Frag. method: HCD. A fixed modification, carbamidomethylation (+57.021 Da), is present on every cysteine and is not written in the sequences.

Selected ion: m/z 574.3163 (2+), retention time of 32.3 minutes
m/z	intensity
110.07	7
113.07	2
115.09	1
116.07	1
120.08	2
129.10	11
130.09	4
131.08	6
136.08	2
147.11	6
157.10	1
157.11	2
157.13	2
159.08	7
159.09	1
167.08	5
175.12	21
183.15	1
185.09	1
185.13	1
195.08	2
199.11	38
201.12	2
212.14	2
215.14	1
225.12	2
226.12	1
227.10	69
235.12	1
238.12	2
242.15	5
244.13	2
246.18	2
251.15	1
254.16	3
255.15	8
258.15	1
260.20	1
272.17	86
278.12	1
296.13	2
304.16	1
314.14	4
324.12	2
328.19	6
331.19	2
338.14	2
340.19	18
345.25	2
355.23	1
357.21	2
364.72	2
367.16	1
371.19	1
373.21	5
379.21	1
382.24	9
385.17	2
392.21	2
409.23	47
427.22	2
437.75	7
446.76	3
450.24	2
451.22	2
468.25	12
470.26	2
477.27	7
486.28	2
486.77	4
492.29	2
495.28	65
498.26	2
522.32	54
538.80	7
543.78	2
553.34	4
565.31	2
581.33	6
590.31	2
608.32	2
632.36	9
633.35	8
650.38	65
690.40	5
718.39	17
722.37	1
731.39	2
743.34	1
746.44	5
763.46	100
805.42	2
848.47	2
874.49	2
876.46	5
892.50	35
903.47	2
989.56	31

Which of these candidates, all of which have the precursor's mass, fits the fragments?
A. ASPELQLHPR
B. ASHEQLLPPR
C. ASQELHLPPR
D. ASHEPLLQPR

(A)
b and y ions matched: 16 for A, 7 for B, 7 for C and 7 for D.

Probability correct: 99%
Fragment matches: 175.12 [y_1] | 272.17 [y_2] | 409.23 [y_3] | 522.32 [y_4] | 650.38 [y_5] | 763.46 [y_6] | 382.24 [y_6^2] | 892.50 [y_7] | 446.76 [y_7^2] | 989.56 [y_8] | 495.28 [y_8^2] | 538.80 [y_9^2] | 159.08 [b_2] | 385.17 [b_4] | 498.26 [b_5] | 876.46 [b_8] | 157.11 [y_1-18] | 254.16 [y_2-18] | 255.15 [y_2-17] | 392.21 [y_3-17] | 633.35 [y_5-17] | 746.44 [y_6-17] | 874.49 [y_7-18] | 437.75 [y_7-18^2] | 486.28 [y_8-18^2] | 486.77 [y_8-17^2] | 238.12 [b_3-18] | 367.16 [b_4-18] | 722.37 [b_7-17] | 131.08 [a_2] | 470.26 [a_5] | 848.47 [a_8] | 565.31 [parent-18^2] | 157.10 [internal SP-28] | 167.08 [internal SP-18] | 185.09 [internal SP] | 199.11 [internal PE-28] | 227.10 [internal PE] | 235.12 [internal HP] | 242.15 [internal LQ] | 251.15 [internal LH] | 296.13 [internal SPE-18] | 314.14 [internal SPE] | 340.19 [internal PEL] | 355.23 [internal LQL] | 371.19 [internal ELQ] | 379.21 [internal QLH] | 427.22 [internal SPEL] | 468.25 [internal PELQ] | 492.29 [internal LQLH] | 581.33 [internal PELQL] | 718.39 [internal PELQLH] | 110.07 [immonium H]